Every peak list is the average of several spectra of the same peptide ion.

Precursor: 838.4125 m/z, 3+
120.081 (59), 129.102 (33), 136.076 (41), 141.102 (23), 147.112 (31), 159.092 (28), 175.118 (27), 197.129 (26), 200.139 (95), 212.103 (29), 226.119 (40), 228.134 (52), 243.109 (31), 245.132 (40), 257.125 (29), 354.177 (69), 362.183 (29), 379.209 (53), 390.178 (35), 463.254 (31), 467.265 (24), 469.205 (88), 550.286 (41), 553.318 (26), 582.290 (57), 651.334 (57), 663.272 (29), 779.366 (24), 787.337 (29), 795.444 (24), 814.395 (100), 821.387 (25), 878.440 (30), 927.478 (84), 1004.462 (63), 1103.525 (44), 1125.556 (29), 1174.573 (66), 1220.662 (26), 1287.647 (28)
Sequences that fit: {"VPVAWLESNETSC(+57.02)ILYTSGTTGK": "secure, 99%"}
Elemental formula: C110H173N27O38S | Bond coverage: 11 of 22 | Source protein: Propionate--CoA ligase (prpE, P77495) | Position in protein: 224-246 | Stretches of unproven order: V1-P2, V3-W5, L6-E7, S8-E10, S12-I14, G19-G22
Peak assignments: 814.40 -> y_8 | 927.48 -> y_9 | 651.33 -> y_7 | 136.08 -> Imm-Y | 550.29 -> y_6 | 129.10 -> y_1-H2O | 147.11 -> y_1 | 463.25 -> y_5 | 1125.56 -> b_10 | 159.09 -> Imm-W | 1287.65 -> y_12 | 553.32 -> b_5 | 197.13 -> b_2 | 795.44 -> b_7

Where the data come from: The sample was taken from Escherichia coli. The method of fragmentation was HCD.